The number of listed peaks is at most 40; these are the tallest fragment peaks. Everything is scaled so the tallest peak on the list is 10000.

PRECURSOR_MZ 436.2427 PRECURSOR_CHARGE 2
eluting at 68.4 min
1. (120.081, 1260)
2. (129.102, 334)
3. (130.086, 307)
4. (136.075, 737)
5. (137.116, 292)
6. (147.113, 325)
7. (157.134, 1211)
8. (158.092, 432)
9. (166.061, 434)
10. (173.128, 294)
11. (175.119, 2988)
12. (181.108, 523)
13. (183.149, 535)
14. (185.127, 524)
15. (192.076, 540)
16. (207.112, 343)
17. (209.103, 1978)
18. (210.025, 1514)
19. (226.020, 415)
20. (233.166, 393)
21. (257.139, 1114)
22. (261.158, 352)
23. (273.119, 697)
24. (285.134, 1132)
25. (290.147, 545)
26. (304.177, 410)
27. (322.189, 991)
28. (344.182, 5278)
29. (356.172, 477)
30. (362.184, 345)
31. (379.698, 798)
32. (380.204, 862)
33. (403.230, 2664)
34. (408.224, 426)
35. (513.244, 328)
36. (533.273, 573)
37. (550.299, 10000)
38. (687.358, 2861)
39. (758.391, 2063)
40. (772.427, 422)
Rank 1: IAHFLDR (almost certain)
Chemical formula: C40H62N12O10 | Precursor mass error: -0.4 ppm | From protein: Eukaryotic translation initiation factor 3 subunit E (EIF3E, P60228) | Neutral mass: 870.471 Da | Order not shown by the fragments: none
Annotation: 175.119 (y1), 290.147 (y2), 403.230 (y3), 550.299 (y4), 687.358 (y5), 344.182 (y5^2+), 758.391 (y6), 379.698 (y6^2+), 185.127 (b2), 322.189 (b3), 158.092 (y1-NH3), 273.119 (y2-NH3), 533.273 (y4-NH3), 304.177 (b3-H2O), 157.134 (a2), 181.108 (int. AH-CO), 209.103 (int. AH), 233.166 (int. FL-CO), 257.139 (int. HF-CO), 261.158 (int. FL), 285.134 (int. HF), 356.172 (int. AHF), 513.244 (int. HFLD), 120.081 (immonium F)

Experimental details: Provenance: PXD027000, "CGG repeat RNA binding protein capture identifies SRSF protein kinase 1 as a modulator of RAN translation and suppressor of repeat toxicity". Origin (species): Homo sapiens. Cleavage enzyme: trypsin. Acquisition details: instrument Orbitrap Fusion, fragmentation HCD.